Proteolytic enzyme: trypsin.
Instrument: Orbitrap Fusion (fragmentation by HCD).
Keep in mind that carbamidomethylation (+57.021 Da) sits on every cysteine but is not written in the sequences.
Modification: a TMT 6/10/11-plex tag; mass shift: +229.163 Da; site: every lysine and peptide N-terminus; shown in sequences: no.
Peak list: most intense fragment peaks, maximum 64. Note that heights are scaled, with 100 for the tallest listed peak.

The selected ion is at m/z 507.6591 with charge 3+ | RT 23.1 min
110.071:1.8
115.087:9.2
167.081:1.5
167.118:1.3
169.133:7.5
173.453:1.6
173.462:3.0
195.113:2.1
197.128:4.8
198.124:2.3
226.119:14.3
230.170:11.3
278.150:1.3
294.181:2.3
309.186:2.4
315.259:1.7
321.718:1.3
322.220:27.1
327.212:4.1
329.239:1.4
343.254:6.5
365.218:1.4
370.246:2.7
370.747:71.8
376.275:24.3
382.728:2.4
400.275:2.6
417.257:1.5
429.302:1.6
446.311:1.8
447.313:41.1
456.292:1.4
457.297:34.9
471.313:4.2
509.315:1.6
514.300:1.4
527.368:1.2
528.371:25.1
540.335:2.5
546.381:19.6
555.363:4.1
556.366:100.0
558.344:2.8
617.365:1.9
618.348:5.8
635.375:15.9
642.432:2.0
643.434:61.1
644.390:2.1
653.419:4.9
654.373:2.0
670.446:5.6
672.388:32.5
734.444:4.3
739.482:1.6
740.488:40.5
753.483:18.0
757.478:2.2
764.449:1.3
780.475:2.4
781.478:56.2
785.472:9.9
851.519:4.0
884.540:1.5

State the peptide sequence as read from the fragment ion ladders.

With m/z 507.6591 and charge 3+, the precursor has a neutral mass of 1519.955 Da.

Take water plus a proton (19.018) as the start and read the y series from the C-terminus:
y1 376.275: +357.257 = K(+229.16)
y2 447.313: +71.038 = A
y3 546.381: +99.068 = V
y4 643.434: +97.053 = P
y5 740.488: +97.054 = P
Delta mass, final y ion to intact peptide (MH+): 780.47 = unidentified residues

The b series is read from the N-terminus and starts from a proton (1.007):
b1 343.254: +342.247 = L/I with the terminal +229.16
b2 457.297: +114.043 = N
b3 556.366: +99.069 = V
b4 653.419: +97.053 = P
b5 781.478: +128.059 = Q

The match is the peptide LNVPQPPVAK. Its calculated mass is 1519.949 Da. Telling L from I takes more than these masses.

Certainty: 99%
Fragment ions: PP-CO internal = 167.12 | VP-CO internal = 169.13 | PP internal = 195.11 | VP internal = 197.13 | PQ-CO internal = 198.12 | PQ internal = 226.12 | intact tag = 230.17 | PPV internal = 294.18 | a_1 = 315.26 | y_4(2+) = 322.22 | b_1 = 343.25 | PPVA internal = 365.22 | y_5(2+) = 370.75 | y_1 = 376.28 | a_2 = 429.30 | y_2 = 447.31 | b_2 = 457.30 | a_3 = 528.37 | y_3 = 546.38 | b_3 = 556.37 | y_4 = 643.43 | b_4 = 653.42 | y_5 = 740.49 | a_5 = 753.48 | b_5-NH3 = 764.45 | b_5 = 781.48 | y_6-NH3 = 851.52
Another precursor seems to contribute: VAASNIVQMK [z=3] - b_2 = 400.28 | b_3 = 471.31 | b_4 = 558.34 | y_3 = 635.38 | b_5 = 672.39 | y_4 = 734.44 | b_6 = 785.47 | b_7 = 884.54